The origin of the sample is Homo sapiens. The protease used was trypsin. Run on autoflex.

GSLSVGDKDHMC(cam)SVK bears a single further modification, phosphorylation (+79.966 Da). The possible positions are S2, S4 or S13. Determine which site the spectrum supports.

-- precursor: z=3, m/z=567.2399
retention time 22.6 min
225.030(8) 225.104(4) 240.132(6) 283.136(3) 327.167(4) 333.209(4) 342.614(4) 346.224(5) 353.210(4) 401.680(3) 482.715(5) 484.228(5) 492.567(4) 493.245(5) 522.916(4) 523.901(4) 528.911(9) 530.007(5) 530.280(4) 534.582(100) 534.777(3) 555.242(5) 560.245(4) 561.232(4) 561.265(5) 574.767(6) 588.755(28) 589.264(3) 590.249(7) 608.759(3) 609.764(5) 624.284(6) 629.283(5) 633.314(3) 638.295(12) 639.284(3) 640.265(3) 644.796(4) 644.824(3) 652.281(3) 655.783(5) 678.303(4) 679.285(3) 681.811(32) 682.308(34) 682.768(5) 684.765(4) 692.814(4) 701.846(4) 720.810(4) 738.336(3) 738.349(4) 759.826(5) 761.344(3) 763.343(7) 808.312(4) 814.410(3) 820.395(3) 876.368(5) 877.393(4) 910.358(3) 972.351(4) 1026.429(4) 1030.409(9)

The ion evidence from b2 at 225.030, y12²⁺ at 681.811 and y13²⁺ at 738.349 matches a modified S2 and not a modification on S4. The assignment to S2 agrees with y10²⁺ at 588.755, y11²⁺ at 638.295 and y12²⁺ at 681.811, while the assignment to S13 does not. Site = S2; peptide = GS(ph)LSVGDKDHMC(cam)SVK.

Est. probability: 98%
Annotation:
ion	m/z
y3	333.209
y4	493.245
y5	624.284
y6	761.344
y7	876.368
y9²⁺	560.245
y10²⁺	588.755
y11²⁺	638.295
y12²⁺	681.811
y13²⁺	738.349
y13³⁺	492.567
b2	225.030
y11-H2O²⁺	629.283
b3-H3PO4	240.132
b4-H3PO4	327.167
parent-H3PO4³⁺	534.582
parent-H2O³⁺	561.232
y12²⁺+i	682.308